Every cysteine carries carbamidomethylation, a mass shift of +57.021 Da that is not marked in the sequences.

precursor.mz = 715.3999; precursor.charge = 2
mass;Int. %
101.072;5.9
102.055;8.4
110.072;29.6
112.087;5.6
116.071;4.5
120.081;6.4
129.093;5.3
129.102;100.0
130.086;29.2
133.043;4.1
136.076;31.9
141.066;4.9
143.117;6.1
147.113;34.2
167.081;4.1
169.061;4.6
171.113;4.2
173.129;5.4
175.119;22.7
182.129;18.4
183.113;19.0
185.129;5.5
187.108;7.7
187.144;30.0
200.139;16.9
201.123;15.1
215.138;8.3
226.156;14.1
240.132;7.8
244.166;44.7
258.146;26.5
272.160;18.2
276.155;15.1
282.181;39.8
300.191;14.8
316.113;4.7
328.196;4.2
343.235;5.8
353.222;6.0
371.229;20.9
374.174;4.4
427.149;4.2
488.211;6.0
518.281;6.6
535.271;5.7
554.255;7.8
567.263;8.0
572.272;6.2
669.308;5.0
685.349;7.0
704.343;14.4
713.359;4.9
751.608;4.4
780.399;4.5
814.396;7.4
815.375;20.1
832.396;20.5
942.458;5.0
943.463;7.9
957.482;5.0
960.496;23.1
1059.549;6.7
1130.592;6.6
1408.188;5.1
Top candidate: VSIAVKQADEIEK
Posterior probability: 0.99
Alternatives: none
Mods: none
Formula: C62H108N16O22
Precursor error: +2.0 ppm
Bonds covered: 9 of 12
Source protein: Actin-related protein 2/3 complex subunit 4 (ARPC4, P59998)
Residues: 72-84
Protein's organism: Homo sapiens
Assignments: y1-H2O at 129.102; b3-H2O at 282.181; y1 at 147.113; y1-NH3 at 130.086; y2-H2O at 258.146; y8 at 960.496; b4 at 371.229; y7 at 832.396; y7-NH3 at 815.375; int SIA at 272.160; y2 at 276.155; b3 at 300.191; y6 at 704.343; immonium E at 102.055; y8-NH3 at 943.463; b2 at 187.108; y7-H2O at 814.396; y4 at 518.281; y10 at 1130.592; b4-H2O at 353.222; immonium Q at 101.072; a4 at 343.235; int ADE at 316.113; int KQA at 328.196

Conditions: Material from Homo sapiens was analysed. Cells fractionated into secreted, cytoplasmic and nuclear fractions; nuclear proteins digested; data-dependent bottom-up LC-MS/MS on Q Exactive Orbitrap; MaxQuant label-free quantification. The sample: material: primary fibroblasts; treatment: untreated control; extract: nuclear protein fraction; method: LC-MS/MS Q Exactive, data-dependent, label-free. The proteins underwent trypsin digestion. Fragmented by HCD.